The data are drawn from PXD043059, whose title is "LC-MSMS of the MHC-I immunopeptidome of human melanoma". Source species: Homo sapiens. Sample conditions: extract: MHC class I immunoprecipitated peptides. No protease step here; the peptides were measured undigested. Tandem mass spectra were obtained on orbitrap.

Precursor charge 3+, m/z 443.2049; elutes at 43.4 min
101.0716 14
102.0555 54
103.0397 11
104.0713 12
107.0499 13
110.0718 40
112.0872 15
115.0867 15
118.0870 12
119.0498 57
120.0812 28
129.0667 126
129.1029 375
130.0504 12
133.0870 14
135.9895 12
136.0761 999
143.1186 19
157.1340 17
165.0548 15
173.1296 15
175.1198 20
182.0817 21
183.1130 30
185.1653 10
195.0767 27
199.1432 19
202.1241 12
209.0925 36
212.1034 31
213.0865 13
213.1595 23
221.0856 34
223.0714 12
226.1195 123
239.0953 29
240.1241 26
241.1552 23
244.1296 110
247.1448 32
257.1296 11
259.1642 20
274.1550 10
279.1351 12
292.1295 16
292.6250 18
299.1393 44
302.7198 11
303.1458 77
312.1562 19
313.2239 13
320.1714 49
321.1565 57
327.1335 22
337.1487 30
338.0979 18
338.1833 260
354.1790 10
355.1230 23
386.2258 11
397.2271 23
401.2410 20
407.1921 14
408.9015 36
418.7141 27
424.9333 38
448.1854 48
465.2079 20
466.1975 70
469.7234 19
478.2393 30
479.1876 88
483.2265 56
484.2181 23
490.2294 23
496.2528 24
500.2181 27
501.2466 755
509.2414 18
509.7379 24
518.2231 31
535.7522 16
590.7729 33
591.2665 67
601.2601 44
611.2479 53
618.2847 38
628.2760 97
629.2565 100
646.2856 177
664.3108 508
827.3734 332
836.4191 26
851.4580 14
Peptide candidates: {"EQDKYYYRY": "99%"}
Modifications: none
Precursor mass error: +3.6 ppm
Source protein: 6-phosphofructo-2-kinase/fructose-2,6-bisphosphatase 3 (PFKFB3, Q16875)
Organism: Homo sapiens
Observed mass: 1326.593 Da
Residues the ladder does not order: E1-Q2, K4-Y5
Ions assigned: 101.0716: imm(Q), 102.0555: a1+, 112.0872: imm(R-NH3), 136.0761: imm(Y), 182.0817: y1+, 244.1296: internal DK, 299.1393: internal YY-CO, 320.1714: y2-H2O+, 321.1565: y2-NH3+, 327.1335: internal YY, 338.1833: y2+, 355.1230: b3-H2O+, 407.1921: internal DKY, 469.7234: y6-NH3++, 478.2393: y6++, 483.2265: b4-H2O+, 484.2181: y3-NH3+, 501.2466: y3+, 535.7522: y7++, 590.7729: y8-H2O++, 591.2665: y8-NH3++, 646.2856: b5-H2O+, 664.3108: y4+